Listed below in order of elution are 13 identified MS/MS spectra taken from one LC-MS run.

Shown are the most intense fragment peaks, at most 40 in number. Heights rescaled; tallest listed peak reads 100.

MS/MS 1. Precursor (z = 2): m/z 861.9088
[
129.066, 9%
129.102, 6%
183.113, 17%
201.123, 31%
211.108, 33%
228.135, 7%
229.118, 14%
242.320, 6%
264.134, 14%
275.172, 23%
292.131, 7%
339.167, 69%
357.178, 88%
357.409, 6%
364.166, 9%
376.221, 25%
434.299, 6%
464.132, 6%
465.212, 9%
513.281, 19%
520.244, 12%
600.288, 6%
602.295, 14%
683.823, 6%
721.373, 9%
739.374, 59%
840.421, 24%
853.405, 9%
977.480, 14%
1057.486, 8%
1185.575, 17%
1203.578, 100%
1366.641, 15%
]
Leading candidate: EVQYPEHTPEHTGAK [high]
Chemical formula: C75H111N21O26; Error: +1.2 ppm; Organism: Leishmania tarentolae; Residues the ladder does not order: E1-V2, P5-E6, P9-E10, G13-K15
Fragment matches: {"1203.578": "y11", "357.178": "b3", "339.167": "b3-H2O", "739.374": "y7", "211.108": "b2-H2O", "201.123": "a2", "376.221": "y4", "840.421": "y8", "275.172": "y3", "513.281": "y5", "1185.575": "y11-H2O", "1366.641": "y12", "977.480": "y9", "602.295": "y11++", "264.134": "internal QY-CO", "229.118": "b2", "520.244": "b4", "853.405": "precursor-NH3++", "465.212": "internal PEHT", "721.373": "y7-H2O", "129.066": "internal GA", "292.131": "internal QY", "228.135": "internal VQ", "129.102": "y1-H2O", "683.823": "y12++"}

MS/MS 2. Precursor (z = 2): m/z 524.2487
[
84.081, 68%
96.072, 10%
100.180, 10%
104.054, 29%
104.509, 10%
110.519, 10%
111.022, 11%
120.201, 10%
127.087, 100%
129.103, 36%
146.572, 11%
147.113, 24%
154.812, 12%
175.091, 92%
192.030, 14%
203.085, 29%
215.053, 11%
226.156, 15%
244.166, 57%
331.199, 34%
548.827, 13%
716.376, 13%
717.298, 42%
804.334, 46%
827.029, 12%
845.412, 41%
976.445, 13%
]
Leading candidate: C[Carbamidomethyl]TGNGVQSPK [fairly high]
Chemical formula: C41H70N14O16S; Error: +1.3 ppm; Organism: Trypanosoma cruzi; Residues the ladder does not order: C1-Q7
Fragment matches: {"84.081": "imm K-NH3", "244.166": "y2", "804.334": "b8", "717.298": "b7", "129.103": "y1-H2O", "331.199": "y3", "147.113": "y1", "226.156": "y2-H2O"}

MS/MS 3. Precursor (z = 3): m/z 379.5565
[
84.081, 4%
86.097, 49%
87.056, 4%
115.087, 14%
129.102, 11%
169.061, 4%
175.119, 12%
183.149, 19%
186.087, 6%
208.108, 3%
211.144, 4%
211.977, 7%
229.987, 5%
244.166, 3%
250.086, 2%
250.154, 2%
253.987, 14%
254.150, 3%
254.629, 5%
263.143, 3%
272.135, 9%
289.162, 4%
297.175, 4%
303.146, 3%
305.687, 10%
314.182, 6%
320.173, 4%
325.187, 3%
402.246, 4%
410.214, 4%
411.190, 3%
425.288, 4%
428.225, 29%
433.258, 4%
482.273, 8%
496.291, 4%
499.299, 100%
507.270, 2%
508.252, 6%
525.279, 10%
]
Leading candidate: GQKNPIPINR [high]
Chemical formula: C49H85N17O14; Error: +1.3 ppm; Organism: Leishmania tarentolae; Residues the ladder does not order: G1-Q2
Fragment matches: {"499.299": "y4", "86.097": "imm L/I", "428.225": "b4", "183.149": "internal PI-CO", "175.119": "y1", "525.279": "b5", "272.135": "y2-NH3", "482.273": "y4-NH3", "508.252": "b5-NH3", "314.182": "b3", "186.087": "b2", "254.629": "b5-NH3++", "84.081": "imm K-NH3", "289.162": "y2", "169.061": "b2-NH3", "87.056": "imm N", "410.214": "b4-H2O", "211.144": "internal PI", "402.246": "y3", "325.187": "internal NPI", "263.143": "b5++", "250.154": "y4++", "507.270": "b5-H2O"}

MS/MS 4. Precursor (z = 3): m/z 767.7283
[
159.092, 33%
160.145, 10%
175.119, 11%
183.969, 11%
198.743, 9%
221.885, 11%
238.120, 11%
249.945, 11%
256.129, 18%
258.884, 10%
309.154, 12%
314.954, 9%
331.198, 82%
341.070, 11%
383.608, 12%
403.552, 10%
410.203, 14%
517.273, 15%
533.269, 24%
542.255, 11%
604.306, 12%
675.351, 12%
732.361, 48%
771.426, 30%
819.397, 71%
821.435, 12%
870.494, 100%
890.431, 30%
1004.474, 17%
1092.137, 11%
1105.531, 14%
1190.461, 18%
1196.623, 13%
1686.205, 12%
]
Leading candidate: LQAHIHAVPGTATNASGAATAGER [fairly high]
Chemical formula: C96H157N33O33; Error: +0.4 ppm; Organism: Leishmania tarentolae; Residues the ladder does not order: L1-A7, P9-A12, T20-E23
Fragment matches: {"870.494": "b8", "819.397": "y9", "732.361": "y8", "771.426": "b7", "890.431": "y10", "533.269": "y5", "256.129": "internal PGT", "1004.474": "y11", "410.203": "y9++", "1105.531": "y12", "604.306": "y6", "675.351": "y7", "542.255": "internal PGTATN", "238.120": "internal PGT-H2O", "175.119": "y1"}

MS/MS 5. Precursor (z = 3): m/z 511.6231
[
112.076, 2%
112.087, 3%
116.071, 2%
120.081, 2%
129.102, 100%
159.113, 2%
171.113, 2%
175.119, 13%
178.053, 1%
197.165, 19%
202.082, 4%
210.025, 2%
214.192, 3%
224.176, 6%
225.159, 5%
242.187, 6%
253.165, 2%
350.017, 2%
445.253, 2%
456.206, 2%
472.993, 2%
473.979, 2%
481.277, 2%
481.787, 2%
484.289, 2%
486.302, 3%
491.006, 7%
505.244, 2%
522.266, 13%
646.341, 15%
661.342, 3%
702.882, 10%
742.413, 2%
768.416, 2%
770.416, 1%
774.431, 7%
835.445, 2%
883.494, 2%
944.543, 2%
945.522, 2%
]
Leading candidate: KLSNEGILRPYSR [high]
Chemical formula: C67H113N21O20; Error: +0.3 ppm; Organism: Leishmania tarentolae; Residues the ladder does not order: S3-E5, G6-I7, L8-R9, P10-S12
Fragment matches: {"646.341": "y11++", "175.119": "y1", "522.266": "y4", "702.882": "y12++", "774.431": "y6-NH3", "242.187": "b2", "224.176": "b2-H2O", "225.159": "b2-NH3", "661.342": "y5-NH3", "112.087": "imm R-NH3", "214.192": "a2", "944.543": "y8-NH3", "505.244": "y4-NH3", "742.413": "b7", "481.277": "y8++"}

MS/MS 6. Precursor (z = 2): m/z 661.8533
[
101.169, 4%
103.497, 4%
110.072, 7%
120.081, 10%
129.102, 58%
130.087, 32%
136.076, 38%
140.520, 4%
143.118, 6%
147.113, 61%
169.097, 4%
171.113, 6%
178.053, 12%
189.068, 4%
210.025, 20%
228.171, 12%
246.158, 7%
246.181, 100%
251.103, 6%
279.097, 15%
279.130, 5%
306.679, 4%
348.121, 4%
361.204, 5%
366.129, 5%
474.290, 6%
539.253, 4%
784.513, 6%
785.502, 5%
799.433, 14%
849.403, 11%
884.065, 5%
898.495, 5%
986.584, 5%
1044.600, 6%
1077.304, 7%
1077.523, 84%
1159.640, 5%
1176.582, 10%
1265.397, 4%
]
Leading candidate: YDSVIRDIDVK [high]
Chemical formula: C58H95N15O20; Error: +3.2 ppm; Organism: Leishmania tarentolae; Residues the ladder does not order: V4-D7
Fragment matches: {"246.181": "y2", "1077.523": "b9", "147.113": "y1", "129.102": "y1-H2O", "136.076": "imm Y", "130.087": "y1-NH3", "279.097": "b2", "228.171": "y2-H2O", "849.403": "b7", "1176.582": "b10", "251.103": "a2", "474.290": "y4", "1044.600": "y9", "361.204": "y3", "1159.640": "y10", "366.129": "b3", "348.121": "b3-H2O"}

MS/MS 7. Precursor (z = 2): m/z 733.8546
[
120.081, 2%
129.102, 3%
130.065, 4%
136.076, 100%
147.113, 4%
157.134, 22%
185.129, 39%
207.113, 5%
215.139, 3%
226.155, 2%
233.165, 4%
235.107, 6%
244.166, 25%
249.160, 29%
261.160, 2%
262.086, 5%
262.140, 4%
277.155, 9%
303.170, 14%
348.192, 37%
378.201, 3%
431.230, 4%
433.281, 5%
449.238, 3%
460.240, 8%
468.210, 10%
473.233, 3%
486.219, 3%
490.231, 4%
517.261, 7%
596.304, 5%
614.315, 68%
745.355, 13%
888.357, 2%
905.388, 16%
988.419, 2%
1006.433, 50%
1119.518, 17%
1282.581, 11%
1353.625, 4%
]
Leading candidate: IAYITC[Carbamidomethyl]MPGPTDK [high]
Chemical formula: C64H103N15O20S2; Error: +0.1 ppm; Organism: Leishmania tarentolae; Residues the ladder does not order: P10-T11
Fragment matches: {"136.076": "imm Y", "614.315": "y6", "1006.433": "y9", "185.129": "b2", "348.192": "b3", "249.160": "internal YI-CO", "157.134": "a2", "1119.518": "y10", "905.388": "y8", "745.355": "y7", "1282.581": "y11", "468.210": "internal PGPTD", "277.155": "internal YI", "460.240": "y4", "517.261": "y5", "235.107": "internal AY", "262.086": "internal TC[Carbamidomethyl]", "596.304": "y6-H2O", "207.113": "internal AY-CO", "1353.625": "y12", "147.113": "y1", "262.140": "y2", "129.102": "y1-H2O", "215.139": "internal IT", "378.201": "internal YIT", "449.238": "internal AYIT", "988.419": "y9-H2O", "888.357": "y8-NH3"}

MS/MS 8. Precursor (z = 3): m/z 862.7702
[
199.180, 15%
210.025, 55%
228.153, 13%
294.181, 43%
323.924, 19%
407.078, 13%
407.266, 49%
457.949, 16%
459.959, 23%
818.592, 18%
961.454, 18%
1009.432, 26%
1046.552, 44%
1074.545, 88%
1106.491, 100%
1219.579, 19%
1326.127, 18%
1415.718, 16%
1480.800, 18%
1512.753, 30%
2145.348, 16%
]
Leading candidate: EGRPHGAQQLPPVIPPSSMEEAMK [fairly high]
Chemical formula: C111H180N32O35S2; Error: +6.1 ppm; Organism: Leishmania tarentolae; Residues the ladder does not order: E1-Q9, P12-V13, P16-K24
Fragment matches: {"1106.491": "y10", "1074.545": "b10", "407.266": "internal LPPV", "1046.552": "a10", "294.181": "internal PPV", "1512.753": "y14", "1009.432": "y9", "1219.579": "y11", "1480.800": "b14", "961.454": "b9", "1415.718": "y13"}

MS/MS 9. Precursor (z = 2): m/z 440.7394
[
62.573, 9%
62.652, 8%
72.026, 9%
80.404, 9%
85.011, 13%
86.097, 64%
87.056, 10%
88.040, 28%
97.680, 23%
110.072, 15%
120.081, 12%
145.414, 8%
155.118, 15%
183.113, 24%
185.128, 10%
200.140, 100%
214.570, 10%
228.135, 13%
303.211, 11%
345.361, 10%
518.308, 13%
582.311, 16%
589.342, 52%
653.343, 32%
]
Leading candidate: NLALM[Oxidation]FR [fairly high]
Chemical formula: C39H65N11O10S; Error: +0.7 ppm; Organism: Leishmania tarentolae; Residues the ladder does not order: N1-L2, L4-R7
Fragment matches: {"200.140": "a2", "86.097": "imm L/I", "589.342": "y5-CH4SO", "653.343": "y5", "582.311": "y4", "228.135": "b2", "518.308": "y4-CH4SO", "120.081": "imm F", "87.056": "a1", "185.128": "internal LA"}

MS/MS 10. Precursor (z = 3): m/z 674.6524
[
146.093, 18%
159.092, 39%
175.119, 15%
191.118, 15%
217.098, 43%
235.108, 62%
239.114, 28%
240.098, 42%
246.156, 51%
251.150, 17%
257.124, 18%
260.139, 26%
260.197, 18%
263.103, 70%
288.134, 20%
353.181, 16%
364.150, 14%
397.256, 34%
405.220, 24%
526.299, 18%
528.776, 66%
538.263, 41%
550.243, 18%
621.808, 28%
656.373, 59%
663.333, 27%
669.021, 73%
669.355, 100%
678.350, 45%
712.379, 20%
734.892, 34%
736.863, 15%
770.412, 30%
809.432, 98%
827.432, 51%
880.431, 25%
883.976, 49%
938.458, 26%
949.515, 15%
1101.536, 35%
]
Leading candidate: FDTWNEKYEPWEHLK [high]
Chemical formula: C96H128N22O27; Error: +1.7 ppm; Organism: Leishmania tarentolae; Residues the ladder does not order: F1-D2, N5-K7, Y8-E9, L14-K15
Fragment matches: {"809.432": "y6", "263.103": "b2", "235.108": "a2", "159.092": "imm W", "1101.536": "y8", "397.256": "y3", "880.431": "y13++", "405.220": "y6++", "712.379": "y5", "260.197": "y2", "526.299": "y4", "550.243": "internal PWEH", "736.863": "y11++", "364.150": "b3"}

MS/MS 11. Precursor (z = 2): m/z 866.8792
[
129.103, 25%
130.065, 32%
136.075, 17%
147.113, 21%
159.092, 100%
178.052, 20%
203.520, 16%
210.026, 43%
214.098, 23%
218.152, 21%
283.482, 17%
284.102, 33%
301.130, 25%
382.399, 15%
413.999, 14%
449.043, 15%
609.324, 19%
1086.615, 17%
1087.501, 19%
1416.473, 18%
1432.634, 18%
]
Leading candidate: WNTEDWYEYEVAK [fairly high]
Chemical formula: C81H105N17O26; Error: +1.3 ppm; Organism: Leishmania tarentolae; Residues the ladder does not order: W1-N2, T3-D5, W6-E8, Y9-V11
Fragment matches: {"159.092": "imm W", "284.102": "b2-NH3", "301.130": "b2", "129.103": "y1-H2O", "218.152": "y2", "147.113": "y1", "1087.501": "y8", "609.324": "y5", "1432.634": "y11", "136.075": "imm Y"}

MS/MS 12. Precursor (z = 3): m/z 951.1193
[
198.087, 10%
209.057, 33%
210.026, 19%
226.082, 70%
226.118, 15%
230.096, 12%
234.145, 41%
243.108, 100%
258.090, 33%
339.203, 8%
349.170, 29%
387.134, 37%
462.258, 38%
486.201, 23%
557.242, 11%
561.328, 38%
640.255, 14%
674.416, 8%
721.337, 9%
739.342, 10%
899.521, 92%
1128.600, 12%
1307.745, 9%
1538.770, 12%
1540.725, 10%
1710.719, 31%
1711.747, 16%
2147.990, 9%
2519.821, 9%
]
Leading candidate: NQPC[Carbamidomethyl]EVASLWQHC[Carbamidomethyl]LNDPQIVLDSK [fairly high]
Chemical formula: C122H191N35O40S2; Error: -2.4 ppm; Organism: Leishmania tarentolae; Residues the ladder does not order: N1-Q2, P3-Q11, H12-L14, N15-D16, P17-Q18, S23-K24
Fragment matches: {"243.108": "b2", "899.521": "y8", "226.082": "b2-NH3", "234.145": "y2", "462.258": "y4", "561.328": "y5", "387.134": "internal PC[Carbamidomethyl]E", "258.090": "internal PC[Carbamidomethyl]", "349.170": "y3", "486.201": "internal PC[Carbamidomethyl]EV", "226.118": "internal QP", "1538.770": "y13", "230.096": "internal PC[Carbamidomethyl]-CO", "1128.600": "y10", "557.242": "internal PC[Carbamidomethyl]EVA", "339.203": "internal PQI", "674.416": "y6"}

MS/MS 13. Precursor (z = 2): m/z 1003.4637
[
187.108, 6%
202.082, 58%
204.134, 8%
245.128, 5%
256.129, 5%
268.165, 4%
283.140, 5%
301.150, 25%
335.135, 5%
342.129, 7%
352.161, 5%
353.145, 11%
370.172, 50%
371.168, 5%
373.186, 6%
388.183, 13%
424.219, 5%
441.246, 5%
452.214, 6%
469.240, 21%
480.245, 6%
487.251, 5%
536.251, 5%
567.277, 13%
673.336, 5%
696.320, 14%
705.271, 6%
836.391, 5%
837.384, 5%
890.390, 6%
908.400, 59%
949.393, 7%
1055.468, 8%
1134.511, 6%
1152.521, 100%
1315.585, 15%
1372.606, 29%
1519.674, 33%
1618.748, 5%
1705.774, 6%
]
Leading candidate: SNVSVFGYPFPDESFEGK [high]
Chemical formula: C93H128N20O30; Error: +1.2 ppm; Organism: Leishmania tarentolae; Residues the ladder does not order: S1-N2, P11-D12, F15-E16, G17-K18
Fragment matches: {"1152.521": "y10", "908.400": "y8", "202.082": "b2", "370.172": "b4-H2O", "1519.674": "y13", "1372.606": "y12", "301.150": "b3", "469.240": "b5-H2O", "1315.585": "y11", "696.320": "y6", "567.277": "y5", "388.183": "b4", "204.134": "y2", "1055.468": "y9", "342.129": "internal PDE", "187.108": "y2-NH3", "705.271": "internal PDESFE", "480.245": "y4", "890.390": "y8-H2O", "1134.511": "y10-H2O", "1705.774": "y15", "283.140": "b3-H2O", "487.251": "b5", "836.391": "b8-H2O", "673.336": "b7-H2O", "245.128": "internal PF", "837.384": "b8-NH3", "1618.748": "y14"}

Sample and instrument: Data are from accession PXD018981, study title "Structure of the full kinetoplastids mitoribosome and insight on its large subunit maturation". The study covers Leishmania tarentolae and Trypanosoma cruzi cruzi. The enzyme used for digestion was trypsin. Instrument: Q Exactive.